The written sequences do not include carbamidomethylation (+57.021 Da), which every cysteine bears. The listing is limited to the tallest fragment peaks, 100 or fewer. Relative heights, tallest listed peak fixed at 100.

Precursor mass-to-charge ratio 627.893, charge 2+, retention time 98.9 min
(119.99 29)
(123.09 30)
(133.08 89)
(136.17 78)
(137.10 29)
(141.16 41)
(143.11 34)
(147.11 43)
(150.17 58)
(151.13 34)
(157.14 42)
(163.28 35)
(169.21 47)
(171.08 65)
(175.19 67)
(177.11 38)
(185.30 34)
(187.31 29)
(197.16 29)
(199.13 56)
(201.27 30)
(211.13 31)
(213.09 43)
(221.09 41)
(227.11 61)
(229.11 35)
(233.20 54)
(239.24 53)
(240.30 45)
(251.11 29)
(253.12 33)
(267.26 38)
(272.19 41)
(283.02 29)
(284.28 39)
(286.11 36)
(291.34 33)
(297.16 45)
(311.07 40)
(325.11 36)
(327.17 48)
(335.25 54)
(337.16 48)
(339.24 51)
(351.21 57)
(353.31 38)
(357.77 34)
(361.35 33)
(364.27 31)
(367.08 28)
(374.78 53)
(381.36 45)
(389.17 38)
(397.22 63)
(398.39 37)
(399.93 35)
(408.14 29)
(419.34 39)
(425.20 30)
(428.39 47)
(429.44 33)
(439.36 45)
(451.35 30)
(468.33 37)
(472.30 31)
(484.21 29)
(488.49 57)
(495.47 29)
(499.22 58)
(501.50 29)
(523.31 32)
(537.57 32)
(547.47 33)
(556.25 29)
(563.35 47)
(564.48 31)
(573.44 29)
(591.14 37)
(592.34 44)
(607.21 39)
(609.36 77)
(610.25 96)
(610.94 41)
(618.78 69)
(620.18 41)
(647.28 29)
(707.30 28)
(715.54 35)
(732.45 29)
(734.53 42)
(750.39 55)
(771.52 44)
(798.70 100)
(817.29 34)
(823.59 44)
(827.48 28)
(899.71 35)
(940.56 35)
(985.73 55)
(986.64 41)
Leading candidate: GLVGTLLLVGQGK, good
Modified residues: none
Theoretical neutral mass: 1253.7707 Da
Intensity explained: 12%
Backbone bonds with an ion: 7 of 12
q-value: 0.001
Source protein: tRNA pseudouridine synthase A (truA, Q9RS37)
Position in protein: 213-225
Stretches of unproven order: G1-L2, G10-G12
Marked peaks:
a2	143.11
y1	147.11
b2	171.08
b4	327.17
y4	389.17
b5	428.39
y5	488.49
p-H2O²⁺	618.78
y8	827.48
y10	985.73
y10 iso1	986.64

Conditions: The protein sample was treated with trypsin for digestion. Fragmentation was done with HCD. MS2 resolution: low (0.5 m/z tolerance).